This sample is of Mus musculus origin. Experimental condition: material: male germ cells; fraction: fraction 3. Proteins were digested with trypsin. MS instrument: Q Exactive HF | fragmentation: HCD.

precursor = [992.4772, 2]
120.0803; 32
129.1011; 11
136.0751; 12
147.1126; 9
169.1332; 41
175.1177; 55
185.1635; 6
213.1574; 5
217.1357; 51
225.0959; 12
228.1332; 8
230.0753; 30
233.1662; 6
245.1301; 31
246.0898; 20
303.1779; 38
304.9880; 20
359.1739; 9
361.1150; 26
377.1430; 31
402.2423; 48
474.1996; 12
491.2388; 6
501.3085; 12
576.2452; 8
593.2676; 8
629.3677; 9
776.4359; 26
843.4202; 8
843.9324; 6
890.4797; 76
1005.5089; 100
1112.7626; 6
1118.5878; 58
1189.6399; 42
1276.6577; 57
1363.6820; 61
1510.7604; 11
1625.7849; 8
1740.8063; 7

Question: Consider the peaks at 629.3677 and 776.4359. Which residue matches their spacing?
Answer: Delta = 147.0682; match: phenylalanine (F) (residue mass 147.0684).

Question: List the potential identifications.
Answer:
#1 LMNDFSSALN[Deamidated]NFQVVQR | 98%

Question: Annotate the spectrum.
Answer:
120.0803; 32 Imm-F
129.1011; 11 unknown
136.0751; 12 unknown
147.1126; 9 unknown
169.1332; 41 unknown
175.1177; 55 y1
185.1635; 6 unknown
213.1574; 5 unknown
217.1357; 51 a2
225.0959; 12 unknown
228.1332; 8 internal QV
230.0753; 30 internal ND
233.1662; 6 unknown
245.1301; 31 b2
246.0898; 20 internal MN
303.1779; 38 y2
304.9880; 20 unknown
359.1739; 9 b3
361.1150; 26 internal MND
377.1430; 31 internal NDF
402.2423; 48 y3
474.1996; 12 b4
491.2388; 6 unknown
501.3085; 12 y4
576.2452; 8 unknown
593.2676; 8 unknown
629.3677; 9 y5
776.4359; 26 y6
843.4202; 8 unknown
843.9324; 6 unknown
890.4797; 76 y7
1005.5089; 100 y8
1112.7626; 6 unknown
1118.5878; 58 y9
1189.6399; 42 y10
1276.6577; 57 y11
1363.6820; 61 y12
1510.7604; 11 y13
1625.7849; 8 y14
1740.8063; 7 unknown

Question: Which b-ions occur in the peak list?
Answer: b2, b3 and b4.

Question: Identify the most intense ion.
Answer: For m/z 1005.5089, the assignment is y8: the last 8 residues (NNFQVVQR), charge 1+.